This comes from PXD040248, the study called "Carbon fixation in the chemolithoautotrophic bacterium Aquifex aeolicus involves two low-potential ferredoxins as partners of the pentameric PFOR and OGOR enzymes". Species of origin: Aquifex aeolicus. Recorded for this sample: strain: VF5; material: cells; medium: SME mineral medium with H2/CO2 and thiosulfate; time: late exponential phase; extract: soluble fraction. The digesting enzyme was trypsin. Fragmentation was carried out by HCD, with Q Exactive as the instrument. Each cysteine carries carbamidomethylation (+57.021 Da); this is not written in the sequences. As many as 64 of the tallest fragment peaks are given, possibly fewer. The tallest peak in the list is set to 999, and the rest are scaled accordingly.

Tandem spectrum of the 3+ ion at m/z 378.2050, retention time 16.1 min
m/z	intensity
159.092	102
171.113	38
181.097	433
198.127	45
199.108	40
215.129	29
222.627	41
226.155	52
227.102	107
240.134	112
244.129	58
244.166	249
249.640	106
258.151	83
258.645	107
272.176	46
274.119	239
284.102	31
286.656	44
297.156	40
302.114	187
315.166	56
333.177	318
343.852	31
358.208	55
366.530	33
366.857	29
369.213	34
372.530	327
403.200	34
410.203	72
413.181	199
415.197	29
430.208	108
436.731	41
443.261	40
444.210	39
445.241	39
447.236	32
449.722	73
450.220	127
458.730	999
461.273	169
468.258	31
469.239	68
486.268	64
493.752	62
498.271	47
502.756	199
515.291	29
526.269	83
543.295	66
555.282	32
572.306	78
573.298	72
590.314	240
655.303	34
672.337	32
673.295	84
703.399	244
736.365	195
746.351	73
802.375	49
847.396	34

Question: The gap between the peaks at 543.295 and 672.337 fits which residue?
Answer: Spacing 129.042 -> glutamate (E), residue mass 129.043.

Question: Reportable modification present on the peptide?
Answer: No.

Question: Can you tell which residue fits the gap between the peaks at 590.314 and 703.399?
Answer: Spacing 113.085 -> leucine or isoleucine (L/I), residue mass 113.084.

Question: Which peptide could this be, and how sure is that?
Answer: {"KDWIEKGEK": 0.99}

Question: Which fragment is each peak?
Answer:
mz,ion
372.53,precursor-NH3+++
333.18,y3
703.40,y6
590.31,y5
274.12,internal DW-CO
502.76,y8++
413.18,b3-NH3
302.11,internal DW
461.27,y4
430.21,b3
227.10,b2-NH3
159.09,immonium W
526.27,b4-NH3
572.31,y5-H2O
543.30,b4
493.75,b8++
244.13,b2
315.17,y3-H2O
286.66,y5-H2O++
436.73,y7-NH3++
222.63,y4-NH3++
443.26,y4-H2O
445.24,y7++
444.21,internal EKGE
655.30,b5-NH3
672.34,b5
415.20,internal DWI

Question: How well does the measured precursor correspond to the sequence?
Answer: The error is +0.7 ppm relative to the theoretical m/z of 378.2048.

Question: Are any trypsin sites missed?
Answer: 2, on the C-terminal side of K1 and K6.